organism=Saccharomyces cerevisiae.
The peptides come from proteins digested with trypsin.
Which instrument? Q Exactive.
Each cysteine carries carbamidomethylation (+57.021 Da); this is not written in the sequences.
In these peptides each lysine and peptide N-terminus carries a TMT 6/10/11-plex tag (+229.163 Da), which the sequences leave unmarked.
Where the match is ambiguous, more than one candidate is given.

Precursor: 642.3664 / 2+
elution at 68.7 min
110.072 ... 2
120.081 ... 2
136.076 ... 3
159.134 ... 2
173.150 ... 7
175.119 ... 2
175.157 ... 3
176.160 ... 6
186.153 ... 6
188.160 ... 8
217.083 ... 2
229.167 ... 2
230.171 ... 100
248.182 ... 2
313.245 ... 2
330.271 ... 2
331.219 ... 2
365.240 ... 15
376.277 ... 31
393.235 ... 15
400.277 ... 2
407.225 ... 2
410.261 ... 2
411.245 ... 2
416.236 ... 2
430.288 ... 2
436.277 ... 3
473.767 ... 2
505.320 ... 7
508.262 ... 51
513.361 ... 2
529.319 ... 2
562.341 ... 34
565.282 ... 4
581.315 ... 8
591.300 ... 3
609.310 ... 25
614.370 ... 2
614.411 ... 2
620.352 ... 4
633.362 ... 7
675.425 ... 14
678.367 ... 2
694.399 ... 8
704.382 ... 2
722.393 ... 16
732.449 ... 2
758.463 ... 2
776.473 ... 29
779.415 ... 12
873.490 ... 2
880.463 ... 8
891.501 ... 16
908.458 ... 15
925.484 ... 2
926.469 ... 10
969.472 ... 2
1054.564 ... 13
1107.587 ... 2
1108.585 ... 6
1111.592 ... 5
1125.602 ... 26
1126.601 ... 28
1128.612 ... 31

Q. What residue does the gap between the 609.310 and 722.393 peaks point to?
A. Observed difference: 113.083. Matching residue: leucine or isoleucine (L/I). Residue mass: 113.084.

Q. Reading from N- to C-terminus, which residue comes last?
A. Lysine, symbol K.

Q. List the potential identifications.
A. YDTLGEK - high

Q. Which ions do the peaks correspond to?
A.
- y1+ +K, 376.277
- y2+ +E, 505.320
- y3+ +G, 562.341
- y4+ +L, 675.425
- y5+ +T, 776.473
- y6+ +D, 891.501
- b1+ +Y, 393.235
- b2+ +D, 508.262
- b3+ +T, 609.310
- b4+ +L, 722.393
- b5+ +G, 779.415
- b6+ +E, 908.458
- y5-H2O+, 758.463
- y6-H2O+, 873.490
- b3-H2O+, 591.300
- b4-H2O+, 704.382
- a1+, 365.240
- a3+, 581.315
- a4+, 694.399
- a6+, 880.463
- p-H2O++, 633.362
- internal-DT, 217.083
- immonium Y, 136.076
- whole tag, 230.171

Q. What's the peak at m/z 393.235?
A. For m/z 393.235, the assignment is b1+: the first residue (Y), charge 1+.

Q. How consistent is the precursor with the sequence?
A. m/z calculated: 642.3660. Resulting error: +0.6 ppm.

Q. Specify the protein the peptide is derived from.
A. Long-chain-fatty-acid--CoA ligase 1 (FAA1, P30624), residues 157 to 163.